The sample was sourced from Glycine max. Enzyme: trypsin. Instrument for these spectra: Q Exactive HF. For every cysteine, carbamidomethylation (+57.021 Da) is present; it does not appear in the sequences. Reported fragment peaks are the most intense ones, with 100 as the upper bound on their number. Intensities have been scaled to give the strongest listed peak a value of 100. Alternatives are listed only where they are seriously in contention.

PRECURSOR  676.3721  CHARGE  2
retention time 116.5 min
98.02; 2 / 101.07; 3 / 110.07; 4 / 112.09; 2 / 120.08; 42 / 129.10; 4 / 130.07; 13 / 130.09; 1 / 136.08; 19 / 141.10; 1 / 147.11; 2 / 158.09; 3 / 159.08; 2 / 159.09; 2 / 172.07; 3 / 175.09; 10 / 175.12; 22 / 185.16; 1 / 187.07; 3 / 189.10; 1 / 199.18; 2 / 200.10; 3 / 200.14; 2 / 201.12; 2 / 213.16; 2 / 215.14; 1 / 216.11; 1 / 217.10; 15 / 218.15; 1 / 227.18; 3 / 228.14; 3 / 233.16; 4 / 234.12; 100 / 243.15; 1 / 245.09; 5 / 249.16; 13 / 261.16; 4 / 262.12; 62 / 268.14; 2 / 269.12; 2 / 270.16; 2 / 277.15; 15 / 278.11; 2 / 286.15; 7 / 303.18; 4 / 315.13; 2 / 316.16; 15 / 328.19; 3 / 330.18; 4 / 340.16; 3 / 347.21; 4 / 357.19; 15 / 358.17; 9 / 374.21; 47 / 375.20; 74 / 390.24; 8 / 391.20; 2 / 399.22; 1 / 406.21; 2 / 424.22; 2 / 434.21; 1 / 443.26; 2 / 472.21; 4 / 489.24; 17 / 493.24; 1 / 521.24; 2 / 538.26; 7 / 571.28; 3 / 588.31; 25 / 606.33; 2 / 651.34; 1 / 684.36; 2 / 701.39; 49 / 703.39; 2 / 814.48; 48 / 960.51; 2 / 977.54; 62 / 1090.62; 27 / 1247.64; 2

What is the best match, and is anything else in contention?
NFLYILVDAQR, probability 0.99

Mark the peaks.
{"101.07": "immonium Q", "112.09": "immonium R-NH3", "120.08": "immonium F", "136.08": "immonium Y", "158.09": "y1-NH3", "159.08": "int(DA-CO)", "175.12": "y1", "185.16": "int(LV-CO)", "187.07": "int(DA)", "199.18": "int(IL-CO)", "200.10": "int(AQ)", "213.16": "int(LV)", "227.18": "int(IL)", "233.16": "int(FL-CO)", "234.12": "a2", "245.09": "b2-NH3", "249.16": "int(LY-CO)", "261.16": "int(FL)", "262.12": "b2", "277.15": "int(LY)", "286.15": "y2-NH3", "303.18": "y2", "315.13": "int(DAQ)", "328.19": "int(LVD)", "347.21": "a3", "357.19": "b3-H2O", "358.17": "b3-NH3", "374.21": "y3", "375.20": "b3", "390.24": "int(LYI)", "399.22": "int(LVDA)", "424.22": "int(FLY)", "472.21": "y4-NH3", "489.24": "y4", "521.24": "b4-NH3", "538.26": "b4", "571.28": "y5-NH3", "588.31": "y5", "651.34": "b5", "701.39": "y6", "814.48": "y7", "960.51": "b8-H2O", "977.54": "y8", "1090.62": "y9"}

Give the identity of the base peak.
The identity of the m/z 234.12 peak is a2: the first 2 residues (NF), charge 1+, minus CO.

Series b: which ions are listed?
b2, b3, b4 and b5.

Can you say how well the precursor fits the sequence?
Theory gives m/z 676.3721; the error is then 0.0 ppm.